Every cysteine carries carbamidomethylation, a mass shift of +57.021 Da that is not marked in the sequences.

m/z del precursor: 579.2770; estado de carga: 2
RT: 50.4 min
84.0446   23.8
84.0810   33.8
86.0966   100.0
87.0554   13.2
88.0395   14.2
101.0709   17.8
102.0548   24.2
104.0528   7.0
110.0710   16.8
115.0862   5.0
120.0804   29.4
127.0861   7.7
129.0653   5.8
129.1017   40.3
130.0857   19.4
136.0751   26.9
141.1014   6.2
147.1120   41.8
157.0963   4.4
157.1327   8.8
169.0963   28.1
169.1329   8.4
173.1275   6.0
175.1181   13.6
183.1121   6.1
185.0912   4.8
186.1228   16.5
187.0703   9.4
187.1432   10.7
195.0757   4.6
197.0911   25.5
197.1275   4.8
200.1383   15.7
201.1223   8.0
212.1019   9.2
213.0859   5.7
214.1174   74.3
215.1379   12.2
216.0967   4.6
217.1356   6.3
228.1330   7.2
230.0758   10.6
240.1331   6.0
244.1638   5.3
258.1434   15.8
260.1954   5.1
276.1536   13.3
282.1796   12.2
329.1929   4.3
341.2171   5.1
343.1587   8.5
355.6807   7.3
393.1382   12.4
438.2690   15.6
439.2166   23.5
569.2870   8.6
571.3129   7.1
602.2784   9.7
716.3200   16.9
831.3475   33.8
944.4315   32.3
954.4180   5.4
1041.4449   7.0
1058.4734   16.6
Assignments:
mz,ion
84.04,Imm-E-H2O
84.08,Imm-K-NH3
86.10,Imm-L/I
87.06,Imm-N
88.04,Imm-D
102.05,Imm-E
129.10,y_1-H2O
130.09,y_1-NH3
136.08,Imm-Y
147.11,y_1
186.12,a_2
197.09,b_2-NH3
200.14,int. NI-CO
214.12,b_2
228.13,int. NI
230.08,int. DN
258.14,y_2-H2O
276.15,y_2
343.16,int. NID
393.14,int. DNY
439.22,y_3
602.28,y_4
716.32,y_5
831.35,y_6
944.43,y_7
1041.44,y_8-NH3
1058.47,y_8
Likeliest peptide: VNIDNYYEK - 0.99
Mods: none
Molecular formula: C52H76N12O18
Calculated mass: 1156.5401 Da
Intensity explained: 67%
Backbone bonds with an ion: 8 of 8
From protein: Catechol-O-methyltransferase domain containing 1 (COMTD1, A0A671WL19)
Location: 184-192
Measured neutral mass: 1156.539 Da
Order not fixed by the main ion series: none

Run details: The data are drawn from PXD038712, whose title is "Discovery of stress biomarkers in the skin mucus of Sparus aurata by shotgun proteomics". The sample was obtained from Sparus aurata. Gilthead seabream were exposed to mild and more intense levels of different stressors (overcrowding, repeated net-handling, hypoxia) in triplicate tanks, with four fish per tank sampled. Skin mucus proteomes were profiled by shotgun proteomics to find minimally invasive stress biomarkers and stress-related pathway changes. The sample: material: skin mucus; treatment: hypoxia. enzyme=trypsin. Recorded on Q Exactive.